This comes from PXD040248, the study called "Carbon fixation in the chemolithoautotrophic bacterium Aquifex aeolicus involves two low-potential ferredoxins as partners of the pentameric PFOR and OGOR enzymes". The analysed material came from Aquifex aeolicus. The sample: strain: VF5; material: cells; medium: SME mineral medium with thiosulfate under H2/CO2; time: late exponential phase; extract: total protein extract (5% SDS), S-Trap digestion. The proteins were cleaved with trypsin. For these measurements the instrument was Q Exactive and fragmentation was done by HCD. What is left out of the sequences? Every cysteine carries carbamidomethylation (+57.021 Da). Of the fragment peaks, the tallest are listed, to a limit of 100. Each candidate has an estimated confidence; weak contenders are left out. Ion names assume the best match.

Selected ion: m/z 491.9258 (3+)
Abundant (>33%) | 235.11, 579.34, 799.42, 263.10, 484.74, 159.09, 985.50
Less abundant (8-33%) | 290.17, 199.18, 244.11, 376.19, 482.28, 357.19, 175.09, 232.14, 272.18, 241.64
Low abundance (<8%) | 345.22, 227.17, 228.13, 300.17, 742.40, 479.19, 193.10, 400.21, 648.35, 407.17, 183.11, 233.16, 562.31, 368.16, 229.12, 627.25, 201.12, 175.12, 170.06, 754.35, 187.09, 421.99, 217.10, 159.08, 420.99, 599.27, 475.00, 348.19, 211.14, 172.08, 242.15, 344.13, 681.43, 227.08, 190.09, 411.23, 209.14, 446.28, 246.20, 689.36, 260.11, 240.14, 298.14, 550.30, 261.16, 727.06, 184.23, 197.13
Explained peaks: 175.12 y1 +R; 232.14 y2 +G; 345.22 y3 +I; 482.28 y4 +H; 241.64 y4(2+); 579.34 y5 +P; 290.17 y5(2+); 742.40 y6 +Y; 799.42 y7 +G; 400.21 y7(2+); 985.50 y8 +W; 263.10 b2 +DF; 376.19 b3 +I; 562.31 y5-17; 484.74 y8-17(2+); 235.11 a2; 348.19 a3; 199.18 int. II-28; 227.17 int. II; 233.16 int. FI-28; 244.11 int. WG; 261.16 int. FI; 272.18 int. IW-28; 300.17 int. IW; 357.19 int. IWG; 407.17 int. WGY; 159.09 immonium W
Plausible peptides:
  DFIIWGYPHIGR | 0.99
Mods: none | Formula: C72H100N18O16 | Theoretical neutral mass: 1472.7565 Da | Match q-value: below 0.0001 | From protein: RNA ligase (aq_1106, O67191) | Measured neutral mass: 1472.756 Da